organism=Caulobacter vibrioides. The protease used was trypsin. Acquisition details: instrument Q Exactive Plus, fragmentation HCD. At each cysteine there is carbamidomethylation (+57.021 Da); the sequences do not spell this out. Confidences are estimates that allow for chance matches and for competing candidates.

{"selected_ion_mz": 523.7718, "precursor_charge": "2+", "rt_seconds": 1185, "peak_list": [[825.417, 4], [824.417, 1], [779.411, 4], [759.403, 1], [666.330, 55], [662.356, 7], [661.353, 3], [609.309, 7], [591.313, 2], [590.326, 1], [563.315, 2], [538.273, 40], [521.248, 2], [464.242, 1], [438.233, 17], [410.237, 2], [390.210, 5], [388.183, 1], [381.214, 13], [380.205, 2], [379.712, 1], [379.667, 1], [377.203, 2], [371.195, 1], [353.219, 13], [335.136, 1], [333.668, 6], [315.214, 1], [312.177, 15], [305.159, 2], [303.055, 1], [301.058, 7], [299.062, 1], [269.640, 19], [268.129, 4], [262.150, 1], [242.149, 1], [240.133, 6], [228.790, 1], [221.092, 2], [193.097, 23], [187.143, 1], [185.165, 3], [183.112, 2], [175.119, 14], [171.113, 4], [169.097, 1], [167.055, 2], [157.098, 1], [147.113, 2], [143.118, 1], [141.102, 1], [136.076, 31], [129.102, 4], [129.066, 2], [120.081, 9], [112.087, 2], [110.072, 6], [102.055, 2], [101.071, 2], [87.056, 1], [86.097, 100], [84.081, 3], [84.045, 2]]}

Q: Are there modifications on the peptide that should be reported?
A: Yes. On the peptide: cyclisation to pyroglutamate on the N-terminus.

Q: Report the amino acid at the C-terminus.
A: The residue is arginine (R).

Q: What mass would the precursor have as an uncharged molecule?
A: Take the m/z, subtract 1.00728, multiply what remains by 2, and you get 1045.529 Da.

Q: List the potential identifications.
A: {"[Gln->pyro-Glu]-QGVIGAPEHR": "99%"}

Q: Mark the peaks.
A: [(84.045, "a1"), (86.097, "immonium L/I"), (101.071, "immonium Q"), (102.055, "immonium E"), (110.072, "immonium H"), (112.087, "immonium R-NH3"), (129.066, "int GA"), (129.102, "int GV-CO"), (141.102, "int AP-CO"), (143.118, "int IG-CO"), (157.098, "int GV"), (169.097, "int AP"), (171.113, "int IG"), (175.119, "y1"), (240.133, "a3"), (242.149, "int IGA"), (268.129, "b3"), (305.159, "y5++"), (312.177, "y2"), (333.668, "y6++"), (353.219, "a4"), (381.214, "b4"), (390.210, "y7++"), (410.237, "a5"), (438.233, "b5"), (521.248, "y4-NH3"), (538.273, "y4"), (609.309, "y5"), (666.330, "y6"), (779.411, "y7")]

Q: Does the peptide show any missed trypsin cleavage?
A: No, none.